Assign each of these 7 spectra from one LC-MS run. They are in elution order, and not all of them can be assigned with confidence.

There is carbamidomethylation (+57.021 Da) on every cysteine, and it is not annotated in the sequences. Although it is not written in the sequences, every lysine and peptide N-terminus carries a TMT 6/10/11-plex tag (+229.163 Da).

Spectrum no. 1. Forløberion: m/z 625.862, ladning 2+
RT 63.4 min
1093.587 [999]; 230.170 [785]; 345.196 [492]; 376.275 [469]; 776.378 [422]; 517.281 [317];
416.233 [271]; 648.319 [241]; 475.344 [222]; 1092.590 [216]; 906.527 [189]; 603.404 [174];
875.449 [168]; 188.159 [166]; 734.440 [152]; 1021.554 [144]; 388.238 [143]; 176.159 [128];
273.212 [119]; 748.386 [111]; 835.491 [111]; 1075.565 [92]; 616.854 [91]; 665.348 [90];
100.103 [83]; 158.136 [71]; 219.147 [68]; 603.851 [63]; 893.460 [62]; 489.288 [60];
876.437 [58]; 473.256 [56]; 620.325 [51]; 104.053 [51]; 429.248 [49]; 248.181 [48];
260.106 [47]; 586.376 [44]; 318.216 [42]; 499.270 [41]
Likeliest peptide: DATMQVK
Match probability: 99%
Protein: Secretoglobin family 1A member 1 (LOC102150542, A0A3Q2HLK8); Precursor neutral mass: 1249.709 Da
Peak annotations:
104.053	Imm-M
230.170	tag ion
260.106	internal MQ
345.196	b1
376.275	y1
388.238	a2
416.233	b2
475.344	y2
489.288	a3
499.270	b3-H2O
517.281	b3
586.376	y3-NH3
603.404	y3
616.854	parent-H2O++
620.325	a4
648.319	b4
734.440	y4
748.386	a5
776.378	b5
835.491	y5
875.449	b6
906.527	y6

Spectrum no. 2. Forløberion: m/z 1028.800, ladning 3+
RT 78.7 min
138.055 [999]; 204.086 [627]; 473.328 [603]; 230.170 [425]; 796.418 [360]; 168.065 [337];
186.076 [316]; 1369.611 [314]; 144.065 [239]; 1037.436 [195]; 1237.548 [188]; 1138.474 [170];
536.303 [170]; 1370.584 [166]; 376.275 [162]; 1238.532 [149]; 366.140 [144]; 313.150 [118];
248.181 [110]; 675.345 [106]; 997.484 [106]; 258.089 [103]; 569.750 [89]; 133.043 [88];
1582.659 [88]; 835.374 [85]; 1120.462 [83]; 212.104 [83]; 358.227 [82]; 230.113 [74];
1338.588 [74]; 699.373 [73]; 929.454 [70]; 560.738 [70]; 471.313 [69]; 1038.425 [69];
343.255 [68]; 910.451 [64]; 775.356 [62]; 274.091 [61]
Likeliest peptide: TSQECSDTVTQTFPCDSNPYCK selected as M+1
Match probability: 99%
Protein: VWFD domain-containing protein (F6WJD5); Precursor neutral mass: 3083.378 Da (M+1 peak)
Peak annotations:
133.043	Imm-C(cam)
230.170	tag ion
376.275	y1
536.303	y2
675.345	b4
699.373	y3
796.418	y4
835.374	b5
910.451	y5
997.484	y6
1037.436	b7
1120.462	b8-H2O
1138.474	b8
1237.548	b9
1338.588	b10
1369.611	y9

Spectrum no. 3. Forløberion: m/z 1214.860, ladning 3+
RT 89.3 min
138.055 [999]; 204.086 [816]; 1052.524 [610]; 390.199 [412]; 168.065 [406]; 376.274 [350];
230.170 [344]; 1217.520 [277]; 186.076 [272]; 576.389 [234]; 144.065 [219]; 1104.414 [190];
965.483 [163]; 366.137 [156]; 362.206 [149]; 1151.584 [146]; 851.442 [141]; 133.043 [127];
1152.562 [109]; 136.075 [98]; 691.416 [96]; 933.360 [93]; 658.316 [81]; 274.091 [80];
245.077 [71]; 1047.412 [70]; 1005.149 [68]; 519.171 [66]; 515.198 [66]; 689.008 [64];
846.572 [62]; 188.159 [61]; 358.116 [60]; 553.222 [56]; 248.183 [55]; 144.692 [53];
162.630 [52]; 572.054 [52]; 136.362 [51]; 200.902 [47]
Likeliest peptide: CPGNCDNGLCTNSCEYEDLVSNCDSLK selected as M+3
Match probability: 90%
Protein: Cysteine-rich secretory protein 3 (CRISP3, O19010); Precursor neutral mass: 3641.558 Da (M+3 peak)
Peak annotations:
133.043	Imm-C(cam)
136.075	Imm-Y
230.170	tag ion
362.206	a1
376.274	y1
390.199	b1
576.389	y3
658.316	b4
691.416	y4
851.442	y5
965.483	y6
1047.412	b7
1052.524	y7
1151.584	y8
1217.520	b9

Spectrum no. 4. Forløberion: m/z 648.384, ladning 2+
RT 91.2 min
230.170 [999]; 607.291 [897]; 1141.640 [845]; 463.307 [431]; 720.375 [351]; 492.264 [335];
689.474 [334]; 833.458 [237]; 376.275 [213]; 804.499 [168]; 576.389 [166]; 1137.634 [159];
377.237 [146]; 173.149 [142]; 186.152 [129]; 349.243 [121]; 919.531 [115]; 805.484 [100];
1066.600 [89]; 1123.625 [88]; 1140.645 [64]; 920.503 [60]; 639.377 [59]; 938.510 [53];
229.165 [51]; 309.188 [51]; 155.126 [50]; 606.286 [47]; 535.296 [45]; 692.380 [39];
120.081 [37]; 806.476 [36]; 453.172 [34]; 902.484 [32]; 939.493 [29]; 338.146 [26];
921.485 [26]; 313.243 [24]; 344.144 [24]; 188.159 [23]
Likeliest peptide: FDDLISK
Match probability: 99%
Precursor neutral mass: 1294.753 Da
Peak annotations:
120.081	Imm-F
230.170	tag ion
344.144	internal DDL
349.243	a1
376.275	y1
377.237	b1
463.307	y2
492.264	b2
576.389	y3
607.291	b3
639.377	parent-H2O++
689.474	y4
692.380	a4
720.375	b4
804.499	y5
833.458	b5
902.484	b6-H2O
919.531	y6

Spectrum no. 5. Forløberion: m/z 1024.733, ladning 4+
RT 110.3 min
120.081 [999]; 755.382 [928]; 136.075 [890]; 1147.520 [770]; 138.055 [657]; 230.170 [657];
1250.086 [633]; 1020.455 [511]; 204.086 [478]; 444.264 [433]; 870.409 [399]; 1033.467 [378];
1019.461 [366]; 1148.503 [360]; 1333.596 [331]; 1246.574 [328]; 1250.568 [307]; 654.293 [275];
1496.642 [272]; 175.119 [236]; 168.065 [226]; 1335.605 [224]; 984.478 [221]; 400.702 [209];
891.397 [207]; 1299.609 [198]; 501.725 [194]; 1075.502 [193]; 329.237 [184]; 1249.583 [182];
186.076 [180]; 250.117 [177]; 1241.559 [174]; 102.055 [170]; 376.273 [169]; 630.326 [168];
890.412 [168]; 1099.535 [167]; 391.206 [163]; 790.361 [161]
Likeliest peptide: VN(+0.98)GECTEFSAVADKTEEDGVYSVNYDGYNVFR selected as M+2
Match probability: 90%
Protein: Lipocalin/cytosolic fatty-acid binding domain-containing protein (A0A3Q2I444); Precursor neutral mass: 4094.903 Da (M+2 peak)
Peak annotations:
102.055	Imm-E
120.081	Imm-F
136.075	Imm-Y
175.119	y1
230.170	tag ion
329.237	b1
444.264	b2
630.326	b4
755.382	y6
790.361	b5
870.409	y7
891.397	b6
984.478	b14++
1020.455	b7
1033.467	y8
1099.535	b16++
1147.520	y9
1241.559	b19-NH3++
1246.574	y10
1250.086	b19++
1299.609	b20++
1333.596	y11
1335.605	y21++

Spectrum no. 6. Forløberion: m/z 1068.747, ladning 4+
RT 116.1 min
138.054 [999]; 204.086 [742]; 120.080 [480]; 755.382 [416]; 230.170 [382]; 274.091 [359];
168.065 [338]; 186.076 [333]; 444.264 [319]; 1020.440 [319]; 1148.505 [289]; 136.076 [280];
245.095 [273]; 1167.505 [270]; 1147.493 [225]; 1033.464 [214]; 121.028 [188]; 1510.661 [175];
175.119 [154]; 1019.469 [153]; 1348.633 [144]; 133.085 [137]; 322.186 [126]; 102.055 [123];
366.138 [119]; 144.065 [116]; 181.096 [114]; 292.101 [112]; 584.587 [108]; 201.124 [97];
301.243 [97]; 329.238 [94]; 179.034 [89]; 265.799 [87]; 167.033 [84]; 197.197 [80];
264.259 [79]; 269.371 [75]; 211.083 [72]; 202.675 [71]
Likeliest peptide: VN(+0.98)GECTEFPM(+15.99)VFDKTEEDGVYSLNYDGYNVFR selected as M+2
Match probability: 80%
Precursor neutral mass: 4270.959 Da (M+2 peak)
Peak annotations:
102.055	Imm-E
120.080	Imm-F
136.076	Imm-Y
175.119	y1
230.170	tag ion
301.243	a1
322.186	y2
329.238	b1
444.264	b2
755.382	y6
1020.440	b7
1033.464	y8
1167.505	b8
1510.661	b11

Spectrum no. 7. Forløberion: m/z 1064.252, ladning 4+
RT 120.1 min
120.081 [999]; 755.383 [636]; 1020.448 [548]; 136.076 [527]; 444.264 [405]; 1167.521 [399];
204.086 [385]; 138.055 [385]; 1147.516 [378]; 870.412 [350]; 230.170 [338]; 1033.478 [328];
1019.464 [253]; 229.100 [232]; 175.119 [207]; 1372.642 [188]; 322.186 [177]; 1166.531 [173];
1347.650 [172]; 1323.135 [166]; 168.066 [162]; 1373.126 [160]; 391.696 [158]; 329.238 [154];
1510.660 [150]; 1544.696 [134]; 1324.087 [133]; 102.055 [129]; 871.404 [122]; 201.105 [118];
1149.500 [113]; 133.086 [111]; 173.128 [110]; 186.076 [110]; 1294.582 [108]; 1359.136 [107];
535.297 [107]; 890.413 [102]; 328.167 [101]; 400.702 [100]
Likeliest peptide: VN(+0.98)GECTEFPMVFDKTEEDGVYSLNYDGYNVFR
Match probability: 90%
Protein: Major allergen Equ c 1 (Q95182); Precursor neutral mass: 4252.979 Da
Peak annotations:
102.055	Imm-E
120.081	Imm-F
136.076	Imm-Y
175.119	y1
201.105	internal PM-CO
229.100	internal PM
230.170	tag ion
322.186	y2
328.167	internal PMV
329.238	b1
444.264	b2
535.297	y4
755.383	y6
870.412	y7
1020.448	b7
1033.478	y8
1147.516	y9
1149.500	b8-H2O
1167.521	b8
1372.642	b20++

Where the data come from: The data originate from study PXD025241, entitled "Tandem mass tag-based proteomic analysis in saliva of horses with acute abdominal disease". Derived from Equus caballus. Saliva collected by Salivette; acetone precipitation, DTT reduction, iodoacetamide alkylation, trypsin digestion, TMT 6-plex labelling with pooled internal standard; nano-LC (UltiMate 3000 RSLCnano) with Q Exactive Plus MS/MS. Sample conditions: material: saliva; mixed conditions: acute abdominal disease and healthy horses with pooled internal standard. Proteins were digested with trypsin. Instrument | Q Exactive Plus.